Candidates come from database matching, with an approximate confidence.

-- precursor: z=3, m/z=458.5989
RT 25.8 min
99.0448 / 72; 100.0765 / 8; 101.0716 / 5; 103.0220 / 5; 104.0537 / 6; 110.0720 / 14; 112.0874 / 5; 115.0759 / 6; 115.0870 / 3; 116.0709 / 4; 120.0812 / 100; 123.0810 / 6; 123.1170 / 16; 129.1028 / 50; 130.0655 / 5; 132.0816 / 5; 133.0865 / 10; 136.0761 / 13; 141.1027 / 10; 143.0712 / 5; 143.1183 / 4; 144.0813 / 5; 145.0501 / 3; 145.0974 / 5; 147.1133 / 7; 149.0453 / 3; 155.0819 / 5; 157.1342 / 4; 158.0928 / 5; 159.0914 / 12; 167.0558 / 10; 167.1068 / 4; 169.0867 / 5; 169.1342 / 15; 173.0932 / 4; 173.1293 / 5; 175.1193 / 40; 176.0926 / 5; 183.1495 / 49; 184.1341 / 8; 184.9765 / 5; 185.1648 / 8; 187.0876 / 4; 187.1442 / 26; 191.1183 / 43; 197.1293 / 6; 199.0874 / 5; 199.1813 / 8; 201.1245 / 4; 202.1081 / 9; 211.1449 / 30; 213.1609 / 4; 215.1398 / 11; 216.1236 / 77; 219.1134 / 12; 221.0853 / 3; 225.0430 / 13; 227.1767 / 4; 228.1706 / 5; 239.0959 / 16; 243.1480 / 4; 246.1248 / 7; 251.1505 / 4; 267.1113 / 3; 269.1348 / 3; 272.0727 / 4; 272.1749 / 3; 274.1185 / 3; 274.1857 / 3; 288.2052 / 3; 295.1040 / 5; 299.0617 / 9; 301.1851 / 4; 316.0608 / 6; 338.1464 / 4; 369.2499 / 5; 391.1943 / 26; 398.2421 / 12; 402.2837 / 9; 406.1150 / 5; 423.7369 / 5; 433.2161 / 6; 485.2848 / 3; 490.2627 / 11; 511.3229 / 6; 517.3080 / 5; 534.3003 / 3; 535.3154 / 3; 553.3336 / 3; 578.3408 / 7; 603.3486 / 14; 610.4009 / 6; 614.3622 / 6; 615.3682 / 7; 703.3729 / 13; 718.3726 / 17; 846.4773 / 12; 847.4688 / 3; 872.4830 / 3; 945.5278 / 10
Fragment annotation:
175.1193,y1 +R
391.1943,y3 +TD
490.2627,y4 +V
603.3486,y5 +L
718.3726,y6 +D
846.4773,y7 +K
423.7369,y7(2+)
945.5278,y8 +V
578.3408,y10(2+) +PI
219.1134,b2 +AF
158.0928,y1-17
191.1183,a2
553.3336,int. PIVKD
112.0874,Imm-R-17
120.0812,Imm-F
Candidate: AFPIVKDLVTDR
Confidence: 99%
Elemental formula: C63H104N16O18; Calculated monoisotopic mass: 1372.7715 Da; Explained intensity: 28%; Bonds covered: 8 of 11; Protein match: Succinate dehydrogenase/fumarate reductase, Fe-S protein subunit (sdhB, A0A0K2GJ86); Protein positions: 106-117

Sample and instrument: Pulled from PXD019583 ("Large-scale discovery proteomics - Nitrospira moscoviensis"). The sample was sourced from Nitrospira moscoviensis. Sample details: strain: M-1; genome: NZ_CP011801.1; material: cells; medium: NOB mineral salts medium with nitrite; setting: membrane bioreactor, steady state; extract: membrane protein fraction (DDM solubilised). The proteins had been digested by trypsin. Spectra from Q Exactive.